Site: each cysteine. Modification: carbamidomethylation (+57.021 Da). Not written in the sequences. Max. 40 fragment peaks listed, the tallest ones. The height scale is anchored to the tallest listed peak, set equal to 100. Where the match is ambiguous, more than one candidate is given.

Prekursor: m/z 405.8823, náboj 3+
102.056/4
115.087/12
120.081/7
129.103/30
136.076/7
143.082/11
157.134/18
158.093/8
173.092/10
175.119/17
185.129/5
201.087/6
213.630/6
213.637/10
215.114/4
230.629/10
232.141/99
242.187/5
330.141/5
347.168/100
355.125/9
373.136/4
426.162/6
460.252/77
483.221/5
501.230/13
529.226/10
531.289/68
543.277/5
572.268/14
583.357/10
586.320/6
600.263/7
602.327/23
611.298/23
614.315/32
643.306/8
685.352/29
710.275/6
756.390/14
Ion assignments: {"imm. E": 102.056, "internal AA-CO": 115.087, "internal AA": 143.082, "internal AL-CO": 157.134, "y1-NH3+": 158.093, "y1+": 175.119, "internal AL": 185.129, "y2-NH3+": 215.114, "y4++": 230.629, "y2+": 232.141, "b2+": 242.187, "y3-NH3+": 330.141, "y3+": 347.168, "internal EN[Deamidated]GA": 373.136, "y4+": 460.252, "y5+": 531.289, "b5+": 543.277, "a6+": 586.320, "y6+": 602.327, "b6+": 614.315, "b7+": 685.352, "b8+": 756.390}
Proposed sequence: IKEN[Deamidated]GAAALDGR (confidence 0.95)
Formula: C50H86N16O19; Calculated monoisotopic mass: 1214.6255 Da; Error: -0.4 ppm; Explained intensity: 75%; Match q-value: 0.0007; Protein: Synaptojanin-2-binding protein (SYNJ2BP, P57105)

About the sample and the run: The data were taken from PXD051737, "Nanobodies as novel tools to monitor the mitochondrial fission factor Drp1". Taxon: Homo sapiens. Conditions of this sample: strain: HEK293; material: cell lysate pull-down (bound fraction); extract: nanotrap immunoprecipitation. Digestion enzyme: trypsin. The instrument used was Q Exactive HF. Charge deconvolution was applied to those fragments whose charge was readable.